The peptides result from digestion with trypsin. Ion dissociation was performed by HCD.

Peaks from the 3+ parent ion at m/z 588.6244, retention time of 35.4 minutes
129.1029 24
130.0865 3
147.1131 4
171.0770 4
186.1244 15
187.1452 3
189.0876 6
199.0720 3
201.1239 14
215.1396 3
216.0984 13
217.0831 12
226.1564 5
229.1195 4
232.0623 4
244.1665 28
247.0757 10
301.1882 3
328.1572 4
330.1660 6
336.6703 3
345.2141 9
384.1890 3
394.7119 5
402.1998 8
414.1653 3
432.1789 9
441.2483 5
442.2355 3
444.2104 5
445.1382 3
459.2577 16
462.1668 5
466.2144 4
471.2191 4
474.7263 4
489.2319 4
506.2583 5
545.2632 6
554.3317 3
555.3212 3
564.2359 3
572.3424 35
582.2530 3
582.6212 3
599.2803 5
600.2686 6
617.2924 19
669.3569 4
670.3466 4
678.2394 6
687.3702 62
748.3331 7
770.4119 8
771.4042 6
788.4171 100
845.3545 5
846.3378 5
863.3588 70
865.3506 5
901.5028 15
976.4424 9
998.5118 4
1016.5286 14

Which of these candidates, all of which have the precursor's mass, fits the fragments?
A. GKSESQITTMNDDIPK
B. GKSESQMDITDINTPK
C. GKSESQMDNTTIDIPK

It is B, GKSESQMDITDINTPK. Matches among the b and y ions: 6 for A, 18 for B and 11 for C.

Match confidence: secure, 99%
Annotated peaks: 147.11 y1, 244.17 y2, 345.21 y3, 459.26 y4, 572.34 y5, 687.37 y6, 788.42 y7, 394.71 y7++, 901.50 y8, 1016.53 y9, 186.12 b2, 402.20 b4, 489.23 b5, 617.29 b6, 748.33 b7, 863.36 b8, 432.18 b8++, 976.44 b9, 129.10 y1-H2O, 130.09 y1-NH3, 226.16 y2-H2O, 441.25 y4-H2O, 442.24 y4-NH3, 554.33 y5-H2O, 555.32 y5-NH3, 669.36 y6-H2O, 670.35 y6-NH3, 770.41 y7-H2O, 998.51 y9-H2O, 384.19 b4-H2O, 471.22 b5-H2O, 599.28 b6-H2O, 600.27 b6-NH3, 845.35 b8-H2O, 846.34 b8-NH3, 582.62 parent-H2O+++, 187.15 int(IT-CO), 189.09 int(SE-CO), 199.07 int(SE-H2O), 201.12 int(DI-CO), 215.14 int(IT), 216.10 int(SQ), 217.08 int(SE), 229.12 int(DI), 247.08 int(MD), 330.17 int(DIT), 444.21 int(TDIN), 462.17 int(SQMD)